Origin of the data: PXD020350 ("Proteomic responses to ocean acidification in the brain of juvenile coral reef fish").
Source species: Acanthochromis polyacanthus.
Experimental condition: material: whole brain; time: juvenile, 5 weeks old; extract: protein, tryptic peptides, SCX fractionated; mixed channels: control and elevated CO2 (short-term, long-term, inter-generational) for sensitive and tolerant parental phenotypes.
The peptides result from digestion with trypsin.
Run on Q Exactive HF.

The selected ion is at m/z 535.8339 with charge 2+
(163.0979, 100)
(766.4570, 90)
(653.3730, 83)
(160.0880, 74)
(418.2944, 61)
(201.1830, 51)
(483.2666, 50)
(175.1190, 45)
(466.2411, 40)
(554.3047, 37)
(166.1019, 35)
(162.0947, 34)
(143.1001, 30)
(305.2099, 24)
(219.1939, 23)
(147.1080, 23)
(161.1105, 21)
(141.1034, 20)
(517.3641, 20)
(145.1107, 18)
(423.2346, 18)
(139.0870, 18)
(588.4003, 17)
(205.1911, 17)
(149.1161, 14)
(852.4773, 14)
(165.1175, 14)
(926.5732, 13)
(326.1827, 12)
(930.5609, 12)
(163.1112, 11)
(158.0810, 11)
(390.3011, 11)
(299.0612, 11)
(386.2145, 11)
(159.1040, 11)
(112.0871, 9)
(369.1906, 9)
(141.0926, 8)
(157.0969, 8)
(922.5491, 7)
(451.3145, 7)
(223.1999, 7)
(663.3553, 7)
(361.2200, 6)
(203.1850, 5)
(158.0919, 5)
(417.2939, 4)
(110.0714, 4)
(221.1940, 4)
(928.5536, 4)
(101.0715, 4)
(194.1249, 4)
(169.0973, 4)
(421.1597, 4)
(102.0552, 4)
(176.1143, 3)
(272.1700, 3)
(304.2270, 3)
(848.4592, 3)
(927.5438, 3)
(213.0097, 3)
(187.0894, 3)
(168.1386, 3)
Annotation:
- 112.0871: imm(R-NH3)
- 158.0919: y1-NH3
- 175.1190: y1
- 305.2099: intact tag
- 369.1906: y4-NH3
- 386.2145: y4
- 390.3011: a1
- 418.2944: b1
- 466.2411: y5-NH3
- 483.2666: y5
- 517.3641: b2
- 554.3047: y6
- 588.4003: b3
- 653.3730: y7
What it could be:
1) [+304.2054]-IVAPPGGR (0.99)
Elemental formula: C41[13C]7H83N14[15N]O12; Calculated mass: 1069.6551 Da; Matched intensity: 34%; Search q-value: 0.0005